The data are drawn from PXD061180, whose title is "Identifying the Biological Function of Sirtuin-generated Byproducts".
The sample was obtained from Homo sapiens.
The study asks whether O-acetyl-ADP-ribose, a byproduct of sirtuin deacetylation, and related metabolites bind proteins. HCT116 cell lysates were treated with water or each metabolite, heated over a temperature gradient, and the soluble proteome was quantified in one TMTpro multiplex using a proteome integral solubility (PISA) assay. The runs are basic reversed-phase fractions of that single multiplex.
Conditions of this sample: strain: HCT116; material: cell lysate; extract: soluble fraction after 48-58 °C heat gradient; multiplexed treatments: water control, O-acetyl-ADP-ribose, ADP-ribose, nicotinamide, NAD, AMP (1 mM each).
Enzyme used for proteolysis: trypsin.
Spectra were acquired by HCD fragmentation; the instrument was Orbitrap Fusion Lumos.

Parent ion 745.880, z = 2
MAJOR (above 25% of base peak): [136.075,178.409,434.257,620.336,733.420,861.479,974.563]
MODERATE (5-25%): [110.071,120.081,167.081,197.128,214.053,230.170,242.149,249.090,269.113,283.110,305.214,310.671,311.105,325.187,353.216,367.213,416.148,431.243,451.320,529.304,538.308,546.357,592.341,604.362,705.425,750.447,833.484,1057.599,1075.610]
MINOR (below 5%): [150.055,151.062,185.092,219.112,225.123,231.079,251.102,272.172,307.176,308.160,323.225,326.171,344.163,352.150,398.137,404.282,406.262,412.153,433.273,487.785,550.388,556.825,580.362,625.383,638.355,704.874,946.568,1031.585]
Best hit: (+304.21)-EWLQLTM(+15.99)YS
ID confidence: 0.99
Chemical formula: C62[13C]7H104N12[15N]2O20S; Calculated monoisotopic mass: 1489.7448 Da; Explained intensity: 64%; Bond coverage: 7 of 8; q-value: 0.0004; Observed mass: 1489.745 Da
Peak labels:
| m/z | ion |
|---|---|
| 269.113 | y2 +YS |
| 416.148 | y3 +M(+15.99) |
| 434.257 | b1 +(+304.21)-E |
| 620.336 | b2 +W |
| 733.420 | b3 +L |
| 861.479 | b4 +Q |
| 974.563 | b5 +L |
| 1075.610 | b6 +T |
| 251.102 | y2-H2O |
| 352.150 | y3-CH4SO |
| 398.137 | y3-H2O |
| 1057.599 | b6-H2O |
| 406.262 | a1 |
| 592.341 | a2 |
| 705.425 | a3 |
| 833.484 | a4 |
| 946.568 | a5 |
| 231.079 | int(TM(+15.99)-H2O) |
| 242.149 | int(LQ) |
| 249.090 | int(TM(+15.99)) |
| 283.110 | int(M(+15.99)Y-CO) |
| 311.105 | int(M(+15.99)Y) |
| 412.153 | int(TM(+15.99)Y) |
| 136.075 | immonium Y |
| 305.214 | intact tag |